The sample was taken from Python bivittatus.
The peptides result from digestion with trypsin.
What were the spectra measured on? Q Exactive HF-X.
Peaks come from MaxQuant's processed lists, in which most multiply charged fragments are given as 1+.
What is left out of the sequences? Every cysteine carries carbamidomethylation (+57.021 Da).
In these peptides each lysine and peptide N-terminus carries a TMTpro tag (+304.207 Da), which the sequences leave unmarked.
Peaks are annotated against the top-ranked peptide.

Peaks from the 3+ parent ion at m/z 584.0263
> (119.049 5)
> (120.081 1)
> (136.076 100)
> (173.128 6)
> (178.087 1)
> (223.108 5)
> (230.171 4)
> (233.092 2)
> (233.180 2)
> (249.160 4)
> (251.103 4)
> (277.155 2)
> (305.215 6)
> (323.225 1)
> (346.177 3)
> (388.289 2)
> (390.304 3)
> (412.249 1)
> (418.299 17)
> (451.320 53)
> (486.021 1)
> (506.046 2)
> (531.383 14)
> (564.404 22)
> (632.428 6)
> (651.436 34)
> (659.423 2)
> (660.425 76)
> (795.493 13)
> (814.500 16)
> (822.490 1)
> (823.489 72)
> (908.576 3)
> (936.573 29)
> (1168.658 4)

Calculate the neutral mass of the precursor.
Using (m/z − 1.00728) × 3, the mass is 1749.057 Da.

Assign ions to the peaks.
Y immonium at 136.076, b3 at 660.425, b4 at 823.489, y1 at 451.320, y3 at 651.436, b5 at 936.573, y2 at 564.404, b1 at 418.299, y4 at 814.500, b2 at 531.383, a4 at 795.493, a3 at 632.428, intact tag at 305.215, YS-CO internal at 223.108, b7-H2O at 1168.658, YL-CO internal at 249.160, YS internal at 251.103, a5 at 908.576, a1 at 390.304, YL internal at 277.155, YS-H2O internal at 233.092

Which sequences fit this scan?
- LLEYLYSLK, probability 99%

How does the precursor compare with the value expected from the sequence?
Calculated m/z 584.0264 implies an error of -0.2 ppm.

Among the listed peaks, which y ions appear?
y1, y2, y3 and y4.